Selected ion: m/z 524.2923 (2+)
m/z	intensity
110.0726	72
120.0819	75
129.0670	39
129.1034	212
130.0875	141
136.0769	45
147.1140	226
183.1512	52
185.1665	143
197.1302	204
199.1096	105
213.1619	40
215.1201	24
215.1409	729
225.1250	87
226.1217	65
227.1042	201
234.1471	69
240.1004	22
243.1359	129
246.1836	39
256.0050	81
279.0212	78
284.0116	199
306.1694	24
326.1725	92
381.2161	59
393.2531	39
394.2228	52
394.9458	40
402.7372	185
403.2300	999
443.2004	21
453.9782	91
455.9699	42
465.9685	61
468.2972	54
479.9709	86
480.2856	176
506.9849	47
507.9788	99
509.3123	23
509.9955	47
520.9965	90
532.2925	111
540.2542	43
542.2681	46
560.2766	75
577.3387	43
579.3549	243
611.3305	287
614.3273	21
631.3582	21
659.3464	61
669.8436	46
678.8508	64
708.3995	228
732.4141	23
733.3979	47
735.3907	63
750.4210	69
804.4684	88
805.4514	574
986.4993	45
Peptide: ELPQ[+0.9840]VSFVK, 99%
Theoretical neutral mass: 1046.5648 Da
Mass error: +5.0 ppm
Explained intensity: 59%
Source protein: Glutaredoxin-3 (GLRX3, O76003)
Location: 59-67
Organism: Homo sapiens
Precursor neutral mass: 1046.570 Da
Stretches of unproven order: E1-L2
Explained peaks: imm. F (120.0819), y1-H2O (129.1034), y1-NH3 (130.0875), y1 (147.1140), internal PQ[+0.9840]-CO (199.1096), a2 (215.1409), b2-H2O (225.1250), internal PQ[+0.9840] (227.1042), b2 (243.1359), y2 (246.1836), internal PQ[+0.9840]V (326.1725), y3 (393.2531), y7-H2O^2 (394.2228), y7^2 (403.2300), y4 (480.2856), internal PQ[+0.9840]VSF (560.2766), y5 (579.3549), internal PQ[+0.9840]VSFV (659.3464), y6 (708.3995), y7 (805.4514)

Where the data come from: Biological source: Homo sapiens. Digest: trypsin. Method used for fragmentation: HCD.